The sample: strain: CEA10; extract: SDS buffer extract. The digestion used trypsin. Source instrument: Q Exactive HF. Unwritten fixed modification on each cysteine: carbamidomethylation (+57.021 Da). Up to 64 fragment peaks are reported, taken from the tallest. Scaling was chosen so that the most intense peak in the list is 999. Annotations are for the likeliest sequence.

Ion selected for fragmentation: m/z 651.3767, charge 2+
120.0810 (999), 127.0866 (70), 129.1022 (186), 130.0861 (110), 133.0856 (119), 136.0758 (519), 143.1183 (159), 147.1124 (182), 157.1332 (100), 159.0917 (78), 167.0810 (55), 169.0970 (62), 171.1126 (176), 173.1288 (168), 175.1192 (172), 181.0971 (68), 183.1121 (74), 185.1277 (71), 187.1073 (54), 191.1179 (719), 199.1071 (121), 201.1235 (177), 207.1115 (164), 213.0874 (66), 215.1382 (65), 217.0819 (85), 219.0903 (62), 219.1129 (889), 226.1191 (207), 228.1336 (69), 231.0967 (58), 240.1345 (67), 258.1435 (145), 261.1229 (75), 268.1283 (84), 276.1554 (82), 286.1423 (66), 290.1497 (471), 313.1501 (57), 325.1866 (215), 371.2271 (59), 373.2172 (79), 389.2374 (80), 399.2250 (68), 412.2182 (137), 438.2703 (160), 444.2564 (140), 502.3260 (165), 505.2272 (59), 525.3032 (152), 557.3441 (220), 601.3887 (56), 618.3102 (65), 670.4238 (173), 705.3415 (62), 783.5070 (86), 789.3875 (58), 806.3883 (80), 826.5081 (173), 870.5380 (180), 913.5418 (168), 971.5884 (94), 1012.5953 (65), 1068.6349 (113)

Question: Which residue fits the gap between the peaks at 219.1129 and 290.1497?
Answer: The peaks are 71.0368 apart, matching alanine (A) with residue mass 71.0371.

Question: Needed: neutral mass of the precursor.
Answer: 1300.739 Da, where the mass equals 2 times (m/z − 1.00728).

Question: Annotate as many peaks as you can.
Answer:
m/z 147.1124: y1
m/z 276.1554: y2
m/z 389.2374: y3
m/z 502.3260: y4
m/z 601.3887: y5
m/z 826.5081: y7
m/z 913.5418: y8
m/z 1012.5953: y9
m/z 219.1129: b2
m/z 290.1497: b3
m/z 129.1022: y1-H2O
m/z 130.0861: y1-NH3
m/z 258.1435: y2-H2O
m/z 371.2271: y3-H2O
m/z 191.1179: a2
m/z 143.1183: int. AV-CO
m/z 169.0970: int. VS-H2O
m/z 171.1126: int. AV
m/z 187.1073: int. VS
m/z 226.1191: int. PQ
m/z 228.1336: int. QV
m/z 313.1501: int. SPQ
m/z 325.1866: int. PQV
m/z 412.2182: int. VSPQ
m/z 438.2703: int. PQVL
m/z 120.0810: F immonium

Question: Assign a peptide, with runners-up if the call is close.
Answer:
1. AFAVSPQVLIEK, almost certain

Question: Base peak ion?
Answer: The annotation at m/z 120.0810 is F immonium, which stands for the immonium ion of phenylalanine.

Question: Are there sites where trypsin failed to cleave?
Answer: No missed sites.

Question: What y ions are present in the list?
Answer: y1, y2, y3, y4, y5, y7, y8 and y9.

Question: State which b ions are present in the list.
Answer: b2 and b3.